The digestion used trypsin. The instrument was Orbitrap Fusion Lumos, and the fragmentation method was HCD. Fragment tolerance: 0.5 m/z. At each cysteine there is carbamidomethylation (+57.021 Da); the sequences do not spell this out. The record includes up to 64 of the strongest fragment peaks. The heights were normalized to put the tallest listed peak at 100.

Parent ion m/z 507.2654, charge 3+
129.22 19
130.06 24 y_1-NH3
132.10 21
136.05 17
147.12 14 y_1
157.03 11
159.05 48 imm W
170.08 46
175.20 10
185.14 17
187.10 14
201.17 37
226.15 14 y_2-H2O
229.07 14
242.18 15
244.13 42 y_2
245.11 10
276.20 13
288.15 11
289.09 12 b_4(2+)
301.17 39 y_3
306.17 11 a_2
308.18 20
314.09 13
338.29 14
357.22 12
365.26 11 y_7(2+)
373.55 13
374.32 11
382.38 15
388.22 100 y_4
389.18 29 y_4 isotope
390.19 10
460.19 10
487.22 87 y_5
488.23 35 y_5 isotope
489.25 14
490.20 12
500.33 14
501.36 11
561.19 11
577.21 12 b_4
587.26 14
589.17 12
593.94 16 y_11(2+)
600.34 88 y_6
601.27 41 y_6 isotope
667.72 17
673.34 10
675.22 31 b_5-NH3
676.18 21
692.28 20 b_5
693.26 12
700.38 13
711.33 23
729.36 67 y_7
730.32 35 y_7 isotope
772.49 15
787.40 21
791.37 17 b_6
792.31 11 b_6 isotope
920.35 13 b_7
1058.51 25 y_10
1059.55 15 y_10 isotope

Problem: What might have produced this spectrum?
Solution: WFKDDVELVSGPK (99%)